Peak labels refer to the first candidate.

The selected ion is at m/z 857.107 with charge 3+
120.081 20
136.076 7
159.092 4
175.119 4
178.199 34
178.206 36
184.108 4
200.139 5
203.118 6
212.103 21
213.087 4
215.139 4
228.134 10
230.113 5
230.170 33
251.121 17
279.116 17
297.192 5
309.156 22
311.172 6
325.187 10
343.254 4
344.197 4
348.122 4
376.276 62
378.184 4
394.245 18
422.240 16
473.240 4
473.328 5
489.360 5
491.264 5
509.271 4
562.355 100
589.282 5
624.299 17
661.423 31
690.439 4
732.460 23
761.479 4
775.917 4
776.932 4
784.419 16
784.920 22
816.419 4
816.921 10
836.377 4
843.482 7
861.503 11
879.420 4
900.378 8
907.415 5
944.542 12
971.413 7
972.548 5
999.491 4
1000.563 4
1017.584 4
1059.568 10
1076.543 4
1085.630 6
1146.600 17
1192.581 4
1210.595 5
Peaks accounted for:
y1 +K[TMT6plex]: 376.276
y2 +W: 562.355
y3 +V: 661.423
y4 +A: 732.460
y5 +E: 861.503
y8 +SDM[Oxidation]: 1210.595
y12^2: 816.419
b2 +FM: 279.116
b3 +V: 378.184
y6-CH4SO: 944.542
y7-CH4SO: 1059.568
y8-CH4SO: 1146.600
y8-H2O: 1192.581
y12-CH4SO^2: 784.419
b5-H2O: 589.282
a2: 251.121
internal-PN-CO: 184.108
internal-VQ-CO: 200.139
internal-PN: 212.103
internal-TI: 215.139
internal-VQ: 228.134
internal-QT: 230.113
internal-PPN: 309.156
internal-PNI: 325.187
internal-M[Oxidation]EA: 348.122
internal-PPNI: 422.240
internal-PPNIS: 509.271
internal-PPNISD: 624.299
F immonium: 120.081
W immonium: 159.092
tag ion: 230.170
y12-CH4SO^2+i: 784.920
Ranked matches:
1) FMVQTIFAPPNISDM[Oxidation]EAVWK[TMT6plex], probability 90%
Formula: C116[13C]4H182N25[15N]O32S2 | Cleavages seen: 9 of 19 | Source protein: Vesicle-associated membrane protein-associated protein A (Vapa, Q9WV55) | Stretches of unproven order: F1-M2, Q4-A8, P9-I12, S13-M15

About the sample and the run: The sample is from Mus musculus. The sample: run type: fraction series; material: liver; genotype: Hlcs floxed; time: 24 h fasted; tmt mix: eGFP-injected control and iCre-injected Hlcs liver knockout; fraction: 9. Peptides were generated by digestion with trypsin. These are HCD spectra acquired on Orbitrap Fusion Lumos.